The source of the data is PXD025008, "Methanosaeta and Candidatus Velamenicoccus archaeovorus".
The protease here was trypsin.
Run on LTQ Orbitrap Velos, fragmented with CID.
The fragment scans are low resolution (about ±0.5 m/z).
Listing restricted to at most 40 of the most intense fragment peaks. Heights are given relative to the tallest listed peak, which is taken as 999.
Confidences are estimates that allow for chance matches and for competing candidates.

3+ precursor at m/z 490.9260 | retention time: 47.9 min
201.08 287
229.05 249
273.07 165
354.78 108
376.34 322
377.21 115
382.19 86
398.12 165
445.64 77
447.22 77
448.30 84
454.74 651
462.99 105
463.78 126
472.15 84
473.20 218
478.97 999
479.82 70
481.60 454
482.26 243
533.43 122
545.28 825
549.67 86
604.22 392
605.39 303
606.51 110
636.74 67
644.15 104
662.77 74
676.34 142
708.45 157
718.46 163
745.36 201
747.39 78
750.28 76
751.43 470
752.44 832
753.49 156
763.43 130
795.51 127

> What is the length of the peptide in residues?
The peptide has 13 residues.

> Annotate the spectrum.
y4 448.30 | y5 +P 545.28 | y6 +Y 708.45 | y6++ 354.78 | y7 +S 795.51 | b6 676.34 | b7 +S 763.43 | b7++ 382.19 | b8++ +Y 463.78 | b8-H2O++ 454.74

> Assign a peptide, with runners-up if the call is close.
QIIASYSYPGMIK
Estimated probability: 0.99
Not ruled out: -

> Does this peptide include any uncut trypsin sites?
Missed sites: 0.

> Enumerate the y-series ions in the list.
y4, y5, y6 and y7.

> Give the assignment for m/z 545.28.
The peak at m/z 545.28 is assigned to y5, which represents the last 5 residues (PGMIK), charge 1+.